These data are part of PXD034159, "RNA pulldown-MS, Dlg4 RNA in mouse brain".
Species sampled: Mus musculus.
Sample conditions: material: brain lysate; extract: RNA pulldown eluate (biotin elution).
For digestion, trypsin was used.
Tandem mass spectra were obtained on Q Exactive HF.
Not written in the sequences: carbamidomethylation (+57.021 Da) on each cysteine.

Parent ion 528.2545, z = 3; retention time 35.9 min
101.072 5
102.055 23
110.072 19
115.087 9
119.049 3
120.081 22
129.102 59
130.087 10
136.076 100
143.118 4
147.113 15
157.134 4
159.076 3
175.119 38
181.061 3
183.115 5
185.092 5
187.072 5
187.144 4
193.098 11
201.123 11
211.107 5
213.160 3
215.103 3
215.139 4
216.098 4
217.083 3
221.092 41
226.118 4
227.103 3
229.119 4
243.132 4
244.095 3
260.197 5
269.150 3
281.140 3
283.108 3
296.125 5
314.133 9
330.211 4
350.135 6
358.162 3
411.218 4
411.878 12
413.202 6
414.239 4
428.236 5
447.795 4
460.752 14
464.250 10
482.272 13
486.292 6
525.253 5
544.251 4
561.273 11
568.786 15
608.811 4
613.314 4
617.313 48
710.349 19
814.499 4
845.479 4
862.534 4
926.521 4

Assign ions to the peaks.
- immonium Y, 136.076
- y10 2+, 617.313
- b2, 221.092
- y1, 175.119
- immonium E, 102.055
- immonium F, 120.081
- y12 2+, 710.349
- y9 2+, 568.786
- y7 2+, 460.752
- y10 3+, 411.878
- int. EV-CO, 201.123
- y4, 561.273
- a2, 193.098
- int. EPS, 314.133
- b3, 350.135
- int. PSEV, 413.202
- int. EPS-H2O, 296.125
- y3-H2O, 428.236
- int. PS, 185.092
- int. GE, 187.072
- int. EV-H2O, 211.107
- y6 2+, 411.218
- int. EV, 229.119
- y4-NH3, 544.251
- y4 2+, 281.140
- int. SE, 217.083
- int. GE-CO, 159.076
- int. EP, 227.103

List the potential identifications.
YGEPSEVFIN[+0.9840]RDR (confidence 98%)